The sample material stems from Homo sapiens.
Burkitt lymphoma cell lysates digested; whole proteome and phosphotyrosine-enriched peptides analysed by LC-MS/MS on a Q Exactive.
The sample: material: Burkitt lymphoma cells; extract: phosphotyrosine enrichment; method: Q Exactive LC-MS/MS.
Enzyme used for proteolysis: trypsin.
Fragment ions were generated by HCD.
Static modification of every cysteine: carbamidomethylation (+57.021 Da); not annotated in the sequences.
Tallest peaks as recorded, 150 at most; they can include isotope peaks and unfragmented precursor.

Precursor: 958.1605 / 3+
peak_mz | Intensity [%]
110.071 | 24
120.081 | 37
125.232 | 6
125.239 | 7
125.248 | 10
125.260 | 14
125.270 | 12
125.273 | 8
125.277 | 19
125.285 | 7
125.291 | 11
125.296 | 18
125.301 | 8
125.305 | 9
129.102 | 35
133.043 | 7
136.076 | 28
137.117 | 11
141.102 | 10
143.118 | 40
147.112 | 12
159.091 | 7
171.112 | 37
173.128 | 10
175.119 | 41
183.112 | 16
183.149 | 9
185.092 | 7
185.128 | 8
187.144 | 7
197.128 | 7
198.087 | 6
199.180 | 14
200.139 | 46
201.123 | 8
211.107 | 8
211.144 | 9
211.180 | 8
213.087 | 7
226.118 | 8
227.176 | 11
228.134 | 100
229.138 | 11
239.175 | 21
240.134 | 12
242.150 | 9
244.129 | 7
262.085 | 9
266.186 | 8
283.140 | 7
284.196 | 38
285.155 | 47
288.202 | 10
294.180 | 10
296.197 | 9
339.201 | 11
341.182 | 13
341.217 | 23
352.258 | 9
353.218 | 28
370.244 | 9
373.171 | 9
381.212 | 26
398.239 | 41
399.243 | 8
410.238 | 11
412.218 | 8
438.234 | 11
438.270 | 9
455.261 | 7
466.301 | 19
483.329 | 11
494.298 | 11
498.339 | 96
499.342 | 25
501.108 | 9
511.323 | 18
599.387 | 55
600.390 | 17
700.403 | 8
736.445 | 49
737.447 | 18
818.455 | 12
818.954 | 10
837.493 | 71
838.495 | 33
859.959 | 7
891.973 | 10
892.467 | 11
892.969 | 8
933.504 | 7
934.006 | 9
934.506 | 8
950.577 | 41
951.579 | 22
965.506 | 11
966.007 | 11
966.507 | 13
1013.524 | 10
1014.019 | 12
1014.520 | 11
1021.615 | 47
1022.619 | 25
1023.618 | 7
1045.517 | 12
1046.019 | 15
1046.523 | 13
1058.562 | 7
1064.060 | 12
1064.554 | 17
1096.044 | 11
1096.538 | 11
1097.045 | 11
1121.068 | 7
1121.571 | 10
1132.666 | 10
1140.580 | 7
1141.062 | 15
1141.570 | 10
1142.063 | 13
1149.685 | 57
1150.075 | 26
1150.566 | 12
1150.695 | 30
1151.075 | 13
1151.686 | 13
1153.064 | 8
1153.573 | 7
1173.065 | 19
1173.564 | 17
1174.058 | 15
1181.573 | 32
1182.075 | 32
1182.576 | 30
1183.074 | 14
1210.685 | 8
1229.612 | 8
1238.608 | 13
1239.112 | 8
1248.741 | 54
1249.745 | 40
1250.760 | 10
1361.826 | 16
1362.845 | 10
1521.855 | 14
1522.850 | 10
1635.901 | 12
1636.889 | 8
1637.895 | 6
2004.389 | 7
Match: GLINLGNTCFM[+15.9949]NCIVQALTHTPLLR (fair); else GLINLGNTCFM[+15.9949]NCIVQALTHTPILR (speculative)
The sequence fits with Ile and with Leu.
Observed mass: 2871.460 Da
Fragment matches (top candidate):
175.119  y1
288.202  y2
498.339  y4
599.387  y5
736.445  y6
837.493  y7
950.577  y8
1021.615  y9
1248.741  y11
1361.826  y12
1521.855  y13
1635.901  y14
818.455  y14^2+
891.973  y15^2+
965.506  y16^2+
1045.517  y17^2+
1096.044  y18^2+
1153.064  y19^2+
1181.573  y20^2+
171.112  b2
284.196  b3
398.239  b4
511.323  b5
933.504  y16-CH4SO^2+
1013.524  y17-CH4SO^2+
1121.068  y19-CH4SO^2+
1173.065  y20-NH3^2+
1229.612  y21-NH3^2+
266.186  b3-H2O
381.212  b4-NH3
494.298  b5-NH3
1173.564  b11-CH4SO
143.118  a2
370.244  a4
483.329  a5
183.149  int PL-CO
185.128  int AL
199.180  int LI-CO
200.139  int IN-CO
211.144  int PL
227.176  int LI
228.134  int IN
262.085  int TC
285.155  int NLG
341.217  int LIN
110.071  imm. H
120.081  imm. F
133.043  imm. C(cam)
229.138  int IN iso1
399.243  b4 iso1
499.342  y4 iso1
600.390  y5 iso1
737.447  y6 iso1
818.954  y14^2+ iso1
838.495  y7 iso1
892.467  y15^2+ iso1
892.969  y15^2+ iso2
934.006  y16-CH4SO^2+ iso1
934.506  y16-CH4SO^2+ iso2
951.579  y8 iso1
966.007  y16^2+ iso1
966.507  y16^2+ iso2
1014.019  y17-CH4SO^2+ iso1
1014.520  y17-CH4SO^2+ iso2
1022.619  y9 iso1
1023.618  y9 iso2
1046.019  y17^2+ iso1
1046.523  y17^2+ iso2
1096.538  y18^2+ iso1
1097.045  y18^2+ iso2
1121.571  y19-CH4SO^2+ iso1
1153.573  y19^2+ iso1
1182.075  y20^2+ iso1
1182.576  y20^2+ iso2
1183.074  y20^2+ iso3
1249.745  y11 iso1
1522.850  y13 iso1